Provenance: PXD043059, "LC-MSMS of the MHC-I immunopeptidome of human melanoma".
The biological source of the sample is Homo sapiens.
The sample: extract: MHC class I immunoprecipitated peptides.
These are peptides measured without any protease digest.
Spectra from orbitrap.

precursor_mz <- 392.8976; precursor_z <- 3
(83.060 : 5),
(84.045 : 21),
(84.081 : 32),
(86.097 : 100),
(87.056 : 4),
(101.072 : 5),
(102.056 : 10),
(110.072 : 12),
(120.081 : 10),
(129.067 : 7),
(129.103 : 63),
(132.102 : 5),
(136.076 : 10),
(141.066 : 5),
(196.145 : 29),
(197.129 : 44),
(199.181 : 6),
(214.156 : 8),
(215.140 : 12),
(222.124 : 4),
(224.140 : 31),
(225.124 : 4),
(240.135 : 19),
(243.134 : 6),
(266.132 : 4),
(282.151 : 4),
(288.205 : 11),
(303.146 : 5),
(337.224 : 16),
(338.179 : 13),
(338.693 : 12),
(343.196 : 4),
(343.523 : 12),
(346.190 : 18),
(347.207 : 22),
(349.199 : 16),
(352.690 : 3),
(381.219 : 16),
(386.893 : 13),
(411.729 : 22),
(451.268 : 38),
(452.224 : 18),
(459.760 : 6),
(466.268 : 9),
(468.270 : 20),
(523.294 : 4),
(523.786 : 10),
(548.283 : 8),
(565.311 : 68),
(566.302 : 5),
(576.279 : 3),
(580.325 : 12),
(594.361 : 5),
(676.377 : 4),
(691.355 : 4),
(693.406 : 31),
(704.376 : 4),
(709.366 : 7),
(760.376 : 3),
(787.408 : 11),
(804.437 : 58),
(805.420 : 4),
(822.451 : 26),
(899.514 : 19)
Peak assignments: 132.102: y1; 288.205: y2; 451.268: y3; 565.311: y4; 693.406: y5; 347.207: y5^2; 822.451: y6; 411.729: y6^2; 468.270: y7^2; 523.294: b8^2; 548.283: y4-NH3; 676.377: y5-NH3; 338.693: y5-NH3^2; 804.437: y6-H2O; 805.420: y6-NH3; 459.760: y7-NH3^2; 224.140: b2-H2O; 225.124: b2-NH3; 337.224: b3-H2O; 466.268: b4-H2O; 594.361: b5-H2O; 101.072: a1; 214.156: a2; 386.893: prec-H2O^3; 215.140: int LE-CO; 243.134: int LE; 84.045: imm E-H2O; 84.081: imm K-NH3; 86.097: imm L/I; 87.056: imm N; 102.056: imm E; 136.076: imm Y
Candidate: QLLEKNYRI
Match confidence: confident, 99%
Lower-ranked matches: none
Molecular formula: C53H89N15O15
Calculated mass: 1175.6663 Da
Explained intensity: 61%
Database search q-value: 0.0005
Protein match: Dimethyladenosine transferase (DIMT1, Q9UNQ2)
Precursor neutral mass: 1175.671 Da
Order not shown by the fragments: Q1-L2